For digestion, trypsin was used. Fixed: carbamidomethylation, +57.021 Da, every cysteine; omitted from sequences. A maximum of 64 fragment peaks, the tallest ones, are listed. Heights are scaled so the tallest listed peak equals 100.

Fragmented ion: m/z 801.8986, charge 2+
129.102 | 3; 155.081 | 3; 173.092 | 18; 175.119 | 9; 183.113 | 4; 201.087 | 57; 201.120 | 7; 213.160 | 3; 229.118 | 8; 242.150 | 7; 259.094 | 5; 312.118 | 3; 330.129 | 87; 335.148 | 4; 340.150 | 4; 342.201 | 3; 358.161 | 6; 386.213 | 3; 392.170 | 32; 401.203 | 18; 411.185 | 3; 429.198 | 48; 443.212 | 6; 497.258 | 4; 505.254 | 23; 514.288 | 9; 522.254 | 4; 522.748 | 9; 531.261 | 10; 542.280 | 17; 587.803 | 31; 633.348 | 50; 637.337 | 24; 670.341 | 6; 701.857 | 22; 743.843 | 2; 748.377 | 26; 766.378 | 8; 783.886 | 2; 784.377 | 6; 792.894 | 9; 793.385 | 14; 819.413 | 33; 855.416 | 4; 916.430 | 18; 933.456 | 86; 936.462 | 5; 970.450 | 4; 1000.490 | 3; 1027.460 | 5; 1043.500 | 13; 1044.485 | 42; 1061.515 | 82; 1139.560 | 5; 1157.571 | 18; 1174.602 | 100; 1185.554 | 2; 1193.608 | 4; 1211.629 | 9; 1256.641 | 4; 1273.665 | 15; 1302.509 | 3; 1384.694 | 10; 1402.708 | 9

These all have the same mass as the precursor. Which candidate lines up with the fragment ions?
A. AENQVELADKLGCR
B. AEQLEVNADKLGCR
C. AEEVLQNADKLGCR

The answer is C, AEEVLQNADKLGCR. Count of matched b and y ions: 15 for A, 17 for B and 26 for C.

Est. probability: 99%
Annotation: 175.12 -> y1 | 335.15 -> y2 | 392.17 -> y3 | 505.25 -> y4 | 633.35 -> y5 | 748.38 -> y6 | 819.41 -> y7 | 933.46 -> y8 | 1061.52 -> y9 | 531.26 -> y9 2+ | 1174.60 -> y10 | 587.80 -> y10 2+ | 1273.67 -> y11 | 637.34 -> y11 2+ | 1402.71 -> y12 | 701.86 -> y12 2+ | 766.38 -> y13 2+ | 201.09 -> b2 | 330.13 -> b3 | 429.20 -> b4 | 542.28 -> b5 | 670.34 -> b6 | 784.38 -> b7 | 855.42 -> b8 | 970.45 -> b9 | 1211.63 -> b11 | 401.20 -> y7-H2O 2+ | 916.43 -> y8-NH3 | 1043.50 -> y9-H2O | 1044.49 -> y9-NH3 | 522.25 -> y9-H2O 2+ | 522.75 -> y9-NH3 2+ | 1157.57 -> y10-NH3 | 1256.64 -> y11-NH3 | 1384.69 -> y12-H2O | 312.12 -> b3-H2O | 411.19 -> b4-H2O | 1193.61 -> b11-H2O | 173.09 -> a2 | 514.29 -> a5 | 792.89 -> precursor-H2O 2+ | 793.39 -> precursor-NH3 2+ | 213.16 -> int. VL | 229.12 -> int. EV | 242.15 -> int. LQ | 259.09 -> int. EE | 340.15 -> int. EEV-H2O | 342.20 -> int. EVL | 358.16 -> int. EEV